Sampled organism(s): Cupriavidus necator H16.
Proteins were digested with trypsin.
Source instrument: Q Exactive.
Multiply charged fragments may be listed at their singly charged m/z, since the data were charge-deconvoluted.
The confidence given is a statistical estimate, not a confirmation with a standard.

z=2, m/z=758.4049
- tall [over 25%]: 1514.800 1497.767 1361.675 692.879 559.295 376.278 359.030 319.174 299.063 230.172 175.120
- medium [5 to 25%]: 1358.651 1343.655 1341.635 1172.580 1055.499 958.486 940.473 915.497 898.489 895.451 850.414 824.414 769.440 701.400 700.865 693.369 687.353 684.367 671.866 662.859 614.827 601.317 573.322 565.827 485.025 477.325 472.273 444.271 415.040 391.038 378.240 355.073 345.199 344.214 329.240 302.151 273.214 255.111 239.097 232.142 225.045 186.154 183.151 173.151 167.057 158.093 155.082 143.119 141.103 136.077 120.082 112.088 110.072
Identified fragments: 112.088 is imm R-NH3; 158.093 is y1-NH3; 175.120 is y1; 230.172 is cleaved tag; 302.151 is y3-NH3; 319.174 is y3; 344.214 is b1; 472.273 is b3; 573.322 is a4; 601.317 is b4; 898.489 is b7; 915.497 is y9
Ranking:
#1 (+229.16)-NGAEPVTLADGSR | 98%
Modified residues: a TMT 6/10/11-plex tag on the N-terminus; Formula: C60[13C]4H107N18[15N]O23; Monoisotopic mass: 1514.7892 Da; Precursor mass error: +4.0 ppm; Explained intensity: 29%; Bonds covered: 6 of 12; Protein match: fumarylacetoacetase (fahA, Q0K0L9); Protein positions: 372-384; Residues the ladder does not order: G2-A3, P5-T7, L8-D10, G11-S12